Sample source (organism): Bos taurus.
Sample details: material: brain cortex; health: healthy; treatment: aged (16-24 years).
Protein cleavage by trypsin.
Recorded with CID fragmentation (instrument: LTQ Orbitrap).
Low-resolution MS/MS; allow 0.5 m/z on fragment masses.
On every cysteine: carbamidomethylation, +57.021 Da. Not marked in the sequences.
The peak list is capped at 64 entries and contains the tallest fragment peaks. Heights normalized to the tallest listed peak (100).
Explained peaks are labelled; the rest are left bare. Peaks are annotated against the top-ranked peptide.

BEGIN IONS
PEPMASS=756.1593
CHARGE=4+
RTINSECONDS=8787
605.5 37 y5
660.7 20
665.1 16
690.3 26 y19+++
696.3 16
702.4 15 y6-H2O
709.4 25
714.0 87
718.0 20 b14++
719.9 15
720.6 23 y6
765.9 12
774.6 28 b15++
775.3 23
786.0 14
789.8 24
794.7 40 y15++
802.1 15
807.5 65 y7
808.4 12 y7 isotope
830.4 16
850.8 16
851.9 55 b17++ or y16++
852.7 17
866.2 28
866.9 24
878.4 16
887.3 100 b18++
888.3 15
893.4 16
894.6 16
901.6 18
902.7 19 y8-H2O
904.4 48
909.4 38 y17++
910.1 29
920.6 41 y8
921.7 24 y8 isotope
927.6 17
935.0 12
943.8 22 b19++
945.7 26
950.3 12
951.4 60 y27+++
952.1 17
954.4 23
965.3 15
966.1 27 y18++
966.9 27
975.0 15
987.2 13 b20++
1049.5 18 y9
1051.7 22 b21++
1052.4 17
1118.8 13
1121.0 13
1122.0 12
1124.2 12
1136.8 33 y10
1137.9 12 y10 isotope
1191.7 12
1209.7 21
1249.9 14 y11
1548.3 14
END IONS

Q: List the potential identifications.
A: VAAALTKAVEHLDDLPGALSELSDLHAHK (prob. 99%)

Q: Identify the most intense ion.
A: Ion: b18++. m/z: 887.3. Corresponds to the first 18 residues (VAAALTKAVEHLDDLPGA), charge 2+.